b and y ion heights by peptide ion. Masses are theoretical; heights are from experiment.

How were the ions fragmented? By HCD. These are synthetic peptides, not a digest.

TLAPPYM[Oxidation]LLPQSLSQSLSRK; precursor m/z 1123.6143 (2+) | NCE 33
m/z: 215.139; Int: 69 (b_2)
m/z: 286.176; Int: 30 (b_3)
m/z: 390.246; Int: 13 (y_3)
m/z: 615.844; Int: 8 (y_11 2+)
m/z: 805.453; Int: 28 (y_7)
m/z: 903.464; Int: 14 (b_8)
m/z: 918.537; Int: 9 (y_8)
m/z: 932.503; Int: 28 (y_16 2+)
m/z: 981.030; Int: 999 (y_17 2+)
m/z: 1005.569; Int: 34 (y_9)
m/z: 1016.548; Int: 110 (y_18 2+)
m/z: 1016.549; Int: 110 (b_9)
m/z: 1230.680; Int: 451 (y_11)
m/z: 1343.764; Int: 66 (y_12)
m/z: 1456.848; Int: 40 (y_13)

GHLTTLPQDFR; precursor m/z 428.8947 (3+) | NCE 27
m/z: 175.119; Int: 74 (y_1)
m/z: 195.088; Int: 120 (b_2)
m/z: 219.111; Int: 17 (y_3 2+)
m/z: 283.140; Int: 16 (y_4 2+)
m/z: 308.172; Int: 131 (b_3)
m/z: 312.179; Int: 12 (b_6 2+)
m/z: 322.187; Int: 330 (y_2)
m/z: 331.666; Int: 999 (y_5 2+)
m/z: 388.208; Int: 15 (y_6 2+)
m/z: 409.219; Int: 77 (b_4)
m/z: 437.214; Int: 190 (y_3)
m/z: 510.267; Int: 522 (b_5)
m/z: 565.273; Int: 254 (y_4)
m/z: 623.351; Int: 187 (b_6)
m/z: 662.326; Int: 648 (y_5)

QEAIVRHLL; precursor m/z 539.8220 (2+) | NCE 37
m/z: 132.102; Int: 117 (y_1)
m/z: 245.186; Int: 87 (y_2)
m/z: 258.108; Int: 277 (b_2)
m/z: 329.146; Int: 237 (b_3)
m/z: 375.753; Int: 49 (y_6 2+)
m/z: 382.245; Int: 191 (y_3)
m/z: 417.733; Int: 58 (b_7 2+)
m/z: 442.230; Int: 41 (b_4)
m/z: 474.275; Int: 146 (b_8 2+)
m/z: 538.346; Int: 267 (y_4)
m/z: 637.414; Int: 726 (y_5)
m/z: 697.399; Int: 58 (b_6)
m/z: 750.498; Int: 386 (y_6)
m/z: 821.536; Int: 999 (y_7)
m/z: 834.458; Int: 86 (b_7)
m/z: 950.578; Int: 261 (y_8)

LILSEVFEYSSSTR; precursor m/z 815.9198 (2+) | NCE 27
m/z: 175.119; Int: 41 (y_1)
m/z: 227.175; Int: 637 (b_2)
m/z: 276.167; Int: 30 (y_2)
m/z: 340.259; Int: 153 (b_3)
m/z: 363.199; Int: 74 (y_3)
m/z: 427.292; Int: 71 (b_4)
m/z: 450.231; Int: 201 (y_4)
m/z: 537.263; Int: 239 (y_5)
m/z: 556.334; Int: 95 (b_5)
m/z: 602.778; Int: 12 (y_10 2+)
m/z: 646.294; Int: 14 (y_11 2+)
m/z: 655.403; Int: 98 (b_6)
m/z: 700.326; Int: 381 (y_6)
m/z: 702.836; Int: 83 (y_12 2+)
m/z: 759.378; Int: 15 (y_13 2+)
m/z: 802.471; Int: 38 (b_7)
m/z: 829.369; Int: 368 (y_7)
m/z: 931.513; Int: 34 (b_8)
m/z: 976.437; Int: 999 (y_8)
m/z: 1075.505; Int: 481 (y_9)
m/z: 1204.548; Int: 206 (y_10)
m/z: 1291.580; Int: 494 (y_11)
m/z: 1404.664; Int: 375 (y_12)

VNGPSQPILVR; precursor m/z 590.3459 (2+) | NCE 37
m/z: 175.119; Int: 289 (y_1)
m/z: 214.119; Int: 90 (b_2)
m/z: 271.140; Int: 25 (b_3)
m/z: 274.187; Int: 34 (y_2)
m/z: 387.271; Int: 36 (y_3)
m/z: 500.355; Int: 31 (y_4)
m/z: 597.408; Int: 999 (y_5)
m/z: 725.467; Int: 139 (y_6)
m/z: 812.499; Int: 265 (y_7)
m/z: 966.573; Int: 157 (y_9)

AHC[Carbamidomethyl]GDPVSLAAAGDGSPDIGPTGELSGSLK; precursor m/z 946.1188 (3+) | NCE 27
m/z: 147.113; Int: 78 (y_1)
m/z: 209.103; Int: 105 (b_2)
m/z: 260.197; Int: 48 (y_2)
m/z: 404.250; Int: 112 (y_4)
m/z: 469.213; Int: 141 (b_9 2+)
m/z: 491.282; Int: 155 (y_5)
m/z: 494.769; Int: 149 (y_10 2+)
m/z: 504.732; Int: 372 (b_10 2+)
m/z: 523.280; Int: 62 (y_11 2+)
m/z: 540.251; Int: 330 (b_11 2+)
m/z: 541.182; Int: 204 (b_5)
m/z: 575.769; Int: 86 (b_12 2+)
m/z: 579.822; Int: 65 (y_12 2+)
m/z: 604.280; Int: 36 (b_13 2+)
m/z: 604.366; Int: 122 (y_6)
m/z: 661.793; Int: 39 (b_14 2+)
m/z: 685.862; Int: 980 (y_14 2+)
m/z: 690.304; Int: 94 (b_15 2+)
m/z: 729.378; Int: 98 (y_15 2+)
m/z: 733.409; Int: 50 (y_7)
m/z: 733.820; Int: 104 (b_16 2+)
m/z: 737.304; Int: 276 (b_7)
m/z: 790.430; Int: 141 (y_8)
m/z: 815.402; Int: 27 (y_17 2+)
m/z: 824.336; Int: 111 (b_8)
m/z: 839.860; Int: 52 (b_18 2+)
m/z: 843.913; Int: 39 (y_18 2+)
m/z: 879.431; Int: 48 (y_19 2+)
m/z: 891.478; Int: 52 (y_9)
m/z: 896.402; Int: 71 (b_19 2+)
m/z: 914.950; Int: 34 (y_20 2+)
m/z: 937.420; Int: 260 (b_9)
m/z: 950.468; Int: 40 (y_21 2+)
m/z: 988.531; Int: 419 (y_10)
m/z: 1008.457; Int: 301 (b_10)
m/z: 1045.552; Int: 999 (y_11)
m/z: 1079.494; Int: 254 (b_11)
m/z: 1150.531; Int: 205 (b_12)
m/z: 1158.636; Int: 158 (y_12)
m/z: 1207.552; Int: 63 (b_13)
m/z: 1273.663; Int: 88 (y_13)
m/z: 1322.579; Int: 75 (b_14)
m/z: 1370.716; Int: 730 (y_14)
m/z: 1379.601; Int: 73 (b_15)
m/z: 1457.748; Int: 35 (y_15)
m/z: 1466.633; Int: 257 (b_16)
m/z: 1514.770; Int: 62 (y_16)
m/z: 1629.797; Int: 40 (y_17)
m/z: 1686.818; Int: 88 (y_18)

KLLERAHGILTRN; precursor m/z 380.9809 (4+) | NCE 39
m/z: 133.061; Int: 90 (y_1)
m/z: 283.508; Int: 39 (b_7 3+)
m/z: 289.162; Int: 110 (y_2)
m/z: 337.203; Int: 40 (y_6 2+)
m/z: 356.229; Int: 28 (b_6 2+)
m/z: 390.210; Int: 806 (y_3)
m/z: 405.733; Int: 27 (y_7 2+)
m/z: 424.759; Int: 49 (b_7 2+)
m/z: 453.269; Int: 134 (b_8 2+)
m/z: 484.313; Int: 24 (b_4)
m/z: 503.294; Int: 999 (y_4)
m/z: 519.302; Int: 32 (y_9 2+)
m/z: 583.823; Int: 151 (y_10 2+)
m/z: 616.378; Int: 81 (y_5)
m/z: 640.365; Int: 144 (y_11 2+)
m/z: 673.399; Int: 149 (y_6)
m/z: 711.451; Int: 18 (b_6)
m/z: 881.495; Int: 29 (y_8)

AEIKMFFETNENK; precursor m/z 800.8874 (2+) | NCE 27
m/z: 147.113; Int: 82 (y_1)
m/z: 201.087; Int: 323 (b_2)
m/z: 261.156; Int: 221 (y_2)
m/z: 314.171; Int: 172 (b_3)
m/z: 390.198; Int: 24 (y_3)
m/z: 442.266; Int: 123 (b_4)
m/z: 504.241; Int: 81 (y_4)
m/z: 573.307; Int: 263 (b_5)
m/z: 605.289; Int: 183 (y_5)
m/z: 644.306; Int: 520 (y_10 2+)
m/z: 700.848; Int: 640 (y_11 2+)
m/z: 720.375; Int: 144 (b_6)
m/z: 734.332; Int: 198 (y_6)
m/z: 765.369; Int: 49 (y_12 2+)
m/z: 867.443; Int: 76 (b_7)
m/z: 881.400; Int: 377 (y_7)
m/z: 996.486; Int: 85 (b_8)
m/z: 1028.468; Int: 705 (y_8)
m/z: 1097.534; Int: 67 (b_9)
m/z: 1159.509; Int: 999 (y_9)
m/z: 1211.577; Int: 16 (b_10)
m/z: 1287.604; Int: 276 (y_10)
m/z: 1340.619; Int: 104 (b_11)
m/z: 1400.688; Int: 70 (y_11)
m/z: 1454.662; Int: 22 (b_12)

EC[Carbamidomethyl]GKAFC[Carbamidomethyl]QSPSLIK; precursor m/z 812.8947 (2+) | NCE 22
m/z: 147.113; Int: 470 (y_1)
m/z: 260.197; Int: 385 (y_2)
m/z: 290.081; Int: 313 (b_2)
m/z: 347.102; Int: 132 (b_3)
m/z: 373.281; Int: 88 (y_3)
m/z: 475.197; Int: 275 (b_4)
m/z: 546.234; Int: 532 (b_5)
m/z: 557.366; Int: 550 (y_5)
m/z: 626.758; Int: 87 (b_11 2+)
m/z: 639.847; Int: 175 (y_11 2+)
m/z: 644.398; Int: 391 (y_6)
m/z: 668.358; Int: 727 (y_12 2+)
m/z: 683.300; Int: 275 (b_12 2+)
m/z: 693.302; Int: 369 (b_6)
m/z: 739.842; Int: 329 (b_13 2+)
m/z: 748.373; Int: 779 (y_13 2+)
m/z: 772.456; Int: 221 (y_7)
m/z: 853.333; Int: 114 (b_7)
m/z: 932.487; Int: 619 (y_8)
m/z: 981.392; Int: 183 (b_8)
m/z: 1068.424; Int: 266 (b_9)
m/z: 1079.555; Int: 705 (y_9)
m/z: 1150.593; Int: 999 (y_10)
m/z: 1335.709; Int: 152 (y_12)
m/z: 1365.593; Int: 169 (b_12)
m/z: 1478.677; Int: 184 (b_13)

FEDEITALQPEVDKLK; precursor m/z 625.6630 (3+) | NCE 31
m/z: 147.113; Int: 88 (y_1)
m/z: 260.197; Int: 31 (y_2)
m/z: 277.118; Int: 226 (b_2)
m/z: 388.292; Int: 55 (y_3)
m/z: 392.145; Int: 75 (b_3)
m/z: 414.745; Int: 302 (y_7 2+)
m/z: 503.319; Int: 51 (y_4)
m/z: 521.188; Int: 78 (b_4)
m/z: 570.835; Int: 33 (y_10 2+)
m/z: 602.387; Int: 73 (y_5)
m/z: 621.359; Int: 98 (y_11 2+)
m/z: 634.272; Int: 23 (b_5)
m/z: 677.901; Int: 62 (y_12 2+)
m/z: 731.430; Int: 35 (y_6)
m/z: 735.320; Int: 18 (b_6)
m/z: 742.422; Int: 41 (y_13 2+)
m/z: 799.935; Int: 265 (y_14 2+)
m/z: 806.357; Int: 177 (b_7)
m/z: 808.396; Int: 22 (b_14 2+)
m/z: 828.483; Int: 999 (y_7)
m/z: 864.457; Int: 96 (y_15 2+)
m/z: 919.441; Int: 43 (b_8)
m/z: 956.541; Int: 107 (y_8)
m/z: 1069.625; Int: 89 (y_9)
m/z: 1140.662; Int: 55 (y_10)
m/z: 1241.710; Int: 65 (y_11)

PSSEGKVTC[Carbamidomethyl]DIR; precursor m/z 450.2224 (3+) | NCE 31
m/z: 175.119; Int: 124 (y_1)
m/z: 185.092; Int: 122 (b_2)
m/z: 272.124; Int: 18 (b_3)
m/z: 282.134; Int: 10 (y_4 2+)
m/z: 288.203; Int: 999 (y_2)
m/z: 293.645; Int: 13 (b_6 2+)
m/z: 332.658; Int: 27 (y_5 2+)
m/z: 343.179; Int: 27 (b_7 2+)
m/z: 382.192; Int: 5 (y_6 2+)
m/z: 401.167; Int: 41 (b_4)
m/z: 403.230; Int: 50 (y_3)
m/z: 446.239; Int: 38 (y_7 2+)
m/z: 458.188; Int: 18 (b_5)
m/z: 474.750; Int: 138 (y_8 2+)
m/z: 531.232; Int: 41 (b_10 2+)
m/z: 539.271; Int: 49 (y_9 2+)
m/z: 563.261; Int: 160 (y_4)
m/z: 582.788; Int: 196 (y_10 2+)
m/z: 586.283; Int: 68 (b_6)
m/z: 626.304; Int: 431 (y_11 2+)
m/z: 664.308; Int: 480 (y_5)
m/z: 685.352; Int: 7 (b_7)
m/z: 763.377; Int: 309 (y_6)
m/z: 891.472; Int: 26 (y_7)
m/z: 948.493; Int: 81 (y_8)
m/z: 1077.536; Int: 21 (y_9)